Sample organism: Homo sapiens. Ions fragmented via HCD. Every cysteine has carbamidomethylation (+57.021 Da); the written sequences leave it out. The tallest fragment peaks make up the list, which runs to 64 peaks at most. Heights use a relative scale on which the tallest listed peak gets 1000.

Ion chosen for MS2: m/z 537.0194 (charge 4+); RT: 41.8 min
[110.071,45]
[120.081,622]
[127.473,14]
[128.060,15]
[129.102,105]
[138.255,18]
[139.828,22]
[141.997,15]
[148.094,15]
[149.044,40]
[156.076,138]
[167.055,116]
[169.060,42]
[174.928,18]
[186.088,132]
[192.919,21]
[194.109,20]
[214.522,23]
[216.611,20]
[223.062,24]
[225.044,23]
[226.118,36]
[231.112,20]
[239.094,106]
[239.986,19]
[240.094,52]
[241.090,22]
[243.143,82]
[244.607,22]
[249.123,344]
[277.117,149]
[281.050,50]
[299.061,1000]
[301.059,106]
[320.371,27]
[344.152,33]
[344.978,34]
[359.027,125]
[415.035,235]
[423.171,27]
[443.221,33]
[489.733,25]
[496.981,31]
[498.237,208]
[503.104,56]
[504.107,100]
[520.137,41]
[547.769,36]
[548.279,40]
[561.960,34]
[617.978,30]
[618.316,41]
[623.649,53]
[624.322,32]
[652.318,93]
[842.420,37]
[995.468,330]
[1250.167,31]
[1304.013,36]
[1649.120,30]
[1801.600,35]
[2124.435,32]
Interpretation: FEGQFSINKVPGNFHVSTH (confidence 0.90)
Formula: C98H141N27O28 | Theoretical neutral mass: 2144.0439 Da | Taxon: Homo sapiens | Residues whose order the peaks leave open: F1-E2, G3-Q4, F5-K9, G12-H15, S17-T18
Assigned peaks:
110.07 imm H
120.08 imm F
156.08 y1
249.12 a2
277.12 b2
344.15 y3
443.22 y4
498.24 y9^2
547.77 y10^2
561.96 y15^3
623.65 y17^3
624.32 b11^2
652.32 internal PGNFHV
842.42 y15^2
995.47 y9